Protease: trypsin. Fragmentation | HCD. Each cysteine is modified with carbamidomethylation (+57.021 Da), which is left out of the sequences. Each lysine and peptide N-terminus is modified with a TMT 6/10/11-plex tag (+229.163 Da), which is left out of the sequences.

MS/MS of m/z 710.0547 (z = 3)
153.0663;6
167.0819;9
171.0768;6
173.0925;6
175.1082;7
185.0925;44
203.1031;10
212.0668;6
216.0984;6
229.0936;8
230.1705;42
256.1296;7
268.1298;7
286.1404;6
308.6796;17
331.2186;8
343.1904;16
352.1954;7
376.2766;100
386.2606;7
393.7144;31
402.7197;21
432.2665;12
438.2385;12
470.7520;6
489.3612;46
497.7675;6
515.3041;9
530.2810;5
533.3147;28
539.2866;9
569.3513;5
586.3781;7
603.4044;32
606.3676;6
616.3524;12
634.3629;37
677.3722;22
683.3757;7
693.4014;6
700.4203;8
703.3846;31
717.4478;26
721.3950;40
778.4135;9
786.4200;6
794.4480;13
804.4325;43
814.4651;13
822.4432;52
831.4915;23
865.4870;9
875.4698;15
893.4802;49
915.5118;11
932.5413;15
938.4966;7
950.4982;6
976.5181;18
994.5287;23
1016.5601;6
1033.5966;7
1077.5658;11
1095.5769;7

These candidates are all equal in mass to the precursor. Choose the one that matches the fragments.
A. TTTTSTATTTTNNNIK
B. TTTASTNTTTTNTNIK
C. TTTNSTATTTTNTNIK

A - TTTTSTATTTTNNNIK. Tally of matched b and y ions: 16 for A, 6 for B and 6 for C.

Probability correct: 99%
Fragment matches: 376.2766 = y1; 822.4432 = b6; 893.4802 = b7; 489.3612 = y2; 185.0925 = int. TT-H2O; 804.4325 = b6-H2O; 230.1705 = cleaved tag; 721.3950 = b5; 634.3629 = b4; 603.4044 = y3; 703.3846 = b5-H2O; 533.3147 = b3; 717.4478 = y4; 994.5287 = b8; 831.4915 = y5; 976.5181 = b8-H2O; 932.5413 = y6; 875.4698 = b7-H2O; 814.4651 = y5-NH3; 794.4480 = a6; 432.2665 = b2; 616.3524 = b4-H2O; 1077.5658 = b9-H2O; 915.5118 = y6-NH3; 203.1031 = int. TT; 865.4870 = a7; 515.3041 = b3-H2O; 229.0936 = int. NN; 331.2186 = b1; 700.4203 = y4-NH3; 1033.5966 = y7; 175.1082 = int. TT-CO; 586.3781 = y3-NH3; 1095.5769 = b9; 1016.5601 = y7-NH3; 173.0925 = int. TA; 693.4014 = a5; 216.0984 = int. TN; 606.3676 = a4